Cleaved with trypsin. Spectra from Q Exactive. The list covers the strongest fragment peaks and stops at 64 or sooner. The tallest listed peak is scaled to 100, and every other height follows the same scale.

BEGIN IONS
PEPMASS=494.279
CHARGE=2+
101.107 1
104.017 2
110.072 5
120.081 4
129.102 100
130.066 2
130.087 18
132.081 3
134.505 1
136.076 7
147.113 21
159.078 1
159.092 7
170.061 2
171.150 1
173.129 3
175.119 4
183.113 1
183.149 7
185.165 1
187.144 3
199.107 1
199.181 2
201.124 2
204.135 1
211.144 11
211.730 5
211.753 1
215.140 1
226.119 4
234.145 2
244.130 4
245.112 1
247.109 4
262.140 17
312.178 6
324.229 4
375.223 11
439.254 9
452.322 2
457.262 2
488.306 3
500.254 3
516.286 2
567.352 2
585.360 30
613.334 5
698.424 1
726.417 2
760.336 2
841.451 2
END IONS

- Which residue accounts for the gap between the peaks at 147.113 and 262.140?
  gap=115.027; residue=aspartate (D); residue mass=115.027

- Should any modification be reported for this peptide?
  Yes. Modification list: cyclisation to pyroglutamate on the N-terminus.

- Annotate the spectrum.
  y1 +K	147.11
y2 +D	262.14
y3 +L	375.22
y4 +L	488.31
y5 +P	585.36
b4	500.25
b5 +L	613.33
b6 +L	726.42
b7 +D	841.45
y1-H2O	129.10
y1-NH3	130.09
y2-H2O	244.13
y2-NH3	245.11
y5-H2O	567.35
a2	247.11
a6	698.42
internal-PLL	324.23
internal-PLLD	439.25
internal-KPLL	452.32
imm. K	101.11
imm. Y	136.08

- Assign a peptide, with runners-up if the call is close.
  [Gln->pyro-Glu]-QYKPLLDK
Confidence in the match: secure, 99%